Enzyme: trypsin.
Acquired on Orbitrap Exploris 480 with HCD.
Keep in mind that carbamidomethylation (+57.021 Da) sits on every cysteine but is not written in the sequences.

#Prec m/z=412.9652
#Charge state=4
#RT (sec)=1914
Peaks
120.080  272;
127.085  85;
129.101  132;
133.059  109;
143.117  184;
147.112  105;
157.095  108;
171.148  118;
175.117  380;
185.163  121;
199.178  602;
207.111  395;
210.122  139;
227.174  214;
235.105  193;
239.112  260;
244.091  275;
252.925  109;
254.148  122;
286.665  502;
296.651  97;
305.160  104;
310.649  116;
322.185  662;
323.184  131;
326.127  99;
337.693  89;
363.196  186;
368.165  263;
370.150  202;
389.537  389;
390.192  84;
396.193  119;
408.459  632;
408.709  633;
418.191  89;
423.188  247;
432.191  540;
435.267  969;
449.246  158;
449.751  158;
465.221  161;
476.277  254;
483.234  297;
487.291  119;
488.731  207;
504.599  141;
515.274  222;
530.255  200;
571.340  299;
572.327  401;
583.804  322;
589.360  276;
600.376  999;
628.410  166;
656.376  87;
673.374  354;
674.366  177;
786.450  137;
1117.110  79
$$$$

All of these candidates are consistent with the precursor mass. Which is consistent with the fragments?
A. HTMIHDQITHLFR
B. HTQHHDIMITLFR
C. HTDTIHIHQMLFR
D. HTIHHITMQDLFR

Option A. The counts of b and y ions that match are 18 for A, 5 for B, 5 for C and 5 for D.

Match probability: 0.99
Peak labels: imm F = 120.08; y1 = 175.12; b2 = 239.11; internal DQ = 244.09; y4^2 = 286.67; y2-NH3 = 305.16; b5^2 = 310.65; y2 = 322.19; b6^2 = 368.17; b3 = 370.15; y9^3 = 389.54; prec-H2O^4 = 408.46; prec-NH3^4 = 408.71; b7-H2O^2 = 423.19; b7^2 = 432.19; y3 = 435.27; y7-NH3^2 = 449.25; y7-NH3^2 13C = 449.75; b4-H2O = 465.22; b4 = 483.23; b8^2 = 488.73; y12^3 = 504.60; y8^2 = 515.27; b9-H2O^2 = 530.26; y4 = 572.33; y9^2 = 583.80; y5 = 673.37; y6 = 786.45